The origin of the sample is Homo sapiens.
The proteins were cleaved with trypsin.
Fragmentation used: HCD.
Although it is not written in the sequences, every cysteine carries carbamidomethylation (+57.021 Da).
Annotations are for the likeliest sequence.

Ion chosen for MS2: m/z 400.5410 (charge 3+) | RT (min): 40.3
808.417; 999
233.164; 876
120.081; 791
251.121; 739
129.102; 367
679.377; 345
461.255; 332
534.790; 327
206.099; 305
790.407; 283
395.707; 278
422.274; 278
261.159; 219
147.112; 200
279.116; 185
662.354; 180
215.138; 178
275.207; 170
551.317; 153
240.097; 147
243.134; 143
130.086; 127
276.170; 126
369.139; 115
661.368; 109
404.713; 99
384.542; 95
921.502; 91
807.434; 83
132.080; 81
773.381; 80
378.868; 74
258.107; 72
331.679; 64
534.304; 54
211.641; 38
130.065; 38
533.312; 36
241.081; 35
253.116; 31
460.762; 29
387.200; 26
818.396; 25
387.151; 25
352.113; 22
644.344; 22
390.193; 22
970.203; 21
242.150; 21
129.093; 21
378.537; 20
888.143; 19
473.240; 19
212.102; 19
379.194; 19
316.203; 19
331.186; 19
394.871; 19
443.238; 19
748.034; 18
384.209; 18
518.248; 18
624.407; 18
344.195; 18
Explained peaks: imm(F) at 120.081, y1-18 at 129.102, y1-17 at 130.086, y1 at 147.112, y3(2+) at 211.641, IQ(+0.98)-28 internal at 215.138, FI-28 internal at 233.164, IQ(+0.98) internal at 243.134, a2 at 251.121, Q(+0.98)Q internal at 258.107, FI internal at 261.159, y2 at 275.207, FK internal at 276.170, b2 at 279.116, y5-18(2+) at 331.186, y5-17(2+) at 331.679, Q(+0.98)QE-18 internal at 369.139, Q(+0.98)QE internal at 387.151, y6-18(2+) at 395.707, y6(2+) at 404.713, y3 at 422.274, y7(2+) at 461.255, b8-18(2+) at 518.248, y4-18 at 533.312, y8(2+) at 534.790, y4 at 551.317, y5-18 at 661.368, y5-17 at 662.354, y5 at 679.377, y6-18 at 790.407, y6 at 808.417, y7 at 921.502
ID: MFIQ(+0.98)QEFKK (99%)
Molecular formula: C56H86N12O15S
Theoretical neutral mass: 1198.6056 Da
Error: -3.7 ppm
Bond coverage: 8 of 8
Taxon: Homo sapiens
Measured neutral mass: 1198.601 Da